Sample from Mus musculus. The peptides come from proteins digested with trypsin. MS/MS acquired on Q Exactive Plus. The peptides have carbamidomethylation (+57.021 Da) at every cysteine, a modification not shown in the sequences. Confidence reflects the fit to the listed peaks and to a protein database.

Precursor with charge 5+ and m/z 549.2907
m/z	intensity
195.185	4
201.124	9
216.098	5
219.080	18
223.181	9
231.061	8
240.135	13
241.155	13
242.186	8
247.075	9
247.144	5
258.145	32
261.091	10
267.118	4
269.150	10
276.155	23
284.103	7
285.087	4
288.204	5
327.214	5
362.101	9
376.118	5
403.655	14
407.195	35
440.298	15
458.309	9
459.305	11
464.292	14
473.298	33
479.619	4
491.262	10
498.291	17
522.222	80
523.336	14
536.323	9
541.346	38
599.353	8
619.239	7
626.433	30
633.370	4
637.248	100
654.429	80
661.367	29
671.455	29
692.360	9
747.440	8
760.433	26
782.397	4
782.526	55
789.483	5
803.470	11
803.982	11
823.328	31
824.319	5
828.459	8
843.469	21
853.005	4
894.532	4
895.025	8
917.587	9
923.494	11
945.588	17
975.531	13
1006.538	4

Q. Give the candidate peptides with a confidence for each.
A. RGILTLKYPIEHGIITNWDDMEK
Probability: 99%

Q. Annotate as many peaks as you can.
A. 216.10 [int(TN)]; 219.08 [int(DM-CO)]; 231.06 [int(DD)]; 242.19 [int(LK)]; 247.08 [int(DM)]; 258.15 [y2-H2O]; 261.09 [int(ME)]; 276.16 [y2]; 327.21 [b3]; 362.10 [int(DDM)]; 376.12 [int(DME)]; 403.66 [y6-NH3(2+)]; 407.20 [y3]; 440.30 [b4]; 464.29 [b8-H2O(2+)]; 473.30 [b8(2+)]; 522.22 [y4]; 523.34 [b5-H2O]; 541.35 [b5]; 619.24 [y5-H2O]; 626.43 [a6]; 637.25 [y5]; 654.43 [b6]; 782.53 [b7]; 823.33 [y6]; 853.01 [b15(2+)]; 894.53 [b16-H2O(2+)]; 895.03 [b16-NH3(2+)]; 917.59 [a8]; 945.59 [b8]

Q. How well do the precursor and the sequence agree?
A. Taking 549.2915 as the calculated m/z, the error equals -1.4 ppm.

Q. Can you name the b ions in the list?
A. b3, b4, b5, b6, b7, b8 and b15.